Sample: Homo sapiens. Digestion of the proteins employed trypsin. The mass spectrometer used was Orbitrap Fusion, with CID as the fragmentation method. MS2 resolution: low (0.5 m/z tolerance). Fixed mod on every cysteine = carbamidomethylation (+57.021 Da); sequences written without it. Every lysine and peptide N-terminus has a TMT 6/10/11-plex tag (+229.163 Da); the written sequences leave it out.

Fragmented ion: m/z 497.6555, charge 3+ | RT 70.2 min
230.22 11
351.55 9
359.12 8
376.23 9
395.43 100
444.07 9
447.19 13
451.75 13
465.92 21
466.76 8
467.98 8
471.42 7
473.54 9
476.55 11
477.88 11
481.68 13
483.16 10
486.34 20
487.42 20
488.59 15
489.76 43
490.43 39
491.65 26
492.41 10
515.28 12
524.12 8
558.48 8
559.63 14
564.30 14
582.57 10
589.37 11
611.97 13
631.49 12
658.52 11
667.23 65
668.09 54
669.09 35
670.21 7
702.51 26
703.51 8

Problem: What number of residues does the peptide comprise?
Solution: The peptide has 7 residues.

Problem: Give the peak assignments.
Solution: {"y1 +K": 376.23, "y2 +N": 490.43, "y3 +V": 589.37, "b4 2+": 451.75, "b6 2+ +VN": 558.48, "y5 2+ or b3 2+": 395.43, "y4 or b2": 702.51}

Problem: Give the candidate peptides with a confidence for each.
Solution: DKSLVNK, highly likely, 95%

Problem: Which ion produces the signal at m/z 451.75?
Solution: Identity of m/z 451.75: b4 2+ - the first 4 residues (DKSL), charge 2+.

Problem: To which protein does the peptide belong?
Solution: Rho-related GTP-binding protein RhoD (RHOD, O00212), residues 136 to 142.

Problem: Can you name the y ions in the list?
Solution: y1, y2 and y3.